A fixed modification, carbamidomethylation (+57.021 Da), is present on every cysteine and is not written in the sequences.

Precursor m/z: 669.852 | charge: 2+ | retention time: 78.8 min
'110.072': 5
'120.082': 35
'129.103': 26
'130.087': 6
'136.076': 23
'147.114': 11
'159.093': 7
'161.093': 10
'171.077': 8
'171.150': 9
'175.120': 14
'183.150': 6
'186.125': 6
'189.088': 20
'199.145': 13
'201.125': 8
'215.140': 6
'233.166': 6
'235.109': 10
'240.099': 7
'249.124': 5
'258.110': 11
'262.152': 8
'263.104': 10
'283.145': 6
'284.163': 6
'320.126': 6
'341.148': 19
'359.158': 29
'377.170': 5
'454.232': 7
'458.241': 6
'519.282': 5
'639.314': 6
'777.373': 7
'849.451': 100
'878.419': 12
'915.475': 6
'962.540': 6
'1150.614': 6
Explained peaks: 175.120 -> y1 +R, 262.152 -> y2 +S, 639.314 -> y5 +TFE, 849.451 -> y7 +PL, 962.540 -> y8 +I, 1150.614 -> y10 +ST, 189.088 -> b2 +TS, 377.170 -> b4 +ST, 171.077 -> b2-H2O, 258.110 -> b3-H2O, 359.158 -> b4-H2O, 161.093 -> a2, 215.140 -> internal TI, 249.124 -> internal TF, 120.082 -> imm(F)
Match: TSSTIPLTFESR
Assignment confidence: firm
Next best: none close
Mods: none; Protein: Mitochondrial thiamine pyrophosphate carrier 1 (CAALFM_C400820WA, Q59SL4); Protein positions: 6-17; Organism: Candida albicans; Precursor neutral mass: 1337.689 Da; Peptide ends: one end was not made by the enzyme

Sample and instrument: Sample species: Candida albicans. Experimental condition: material: isolated mitochondria; extract: FASP trypsin digest. Cleavage enzyme: trypsin. The spectra come from LTQ Orbitrap Elite, and fragmentation was by HCD.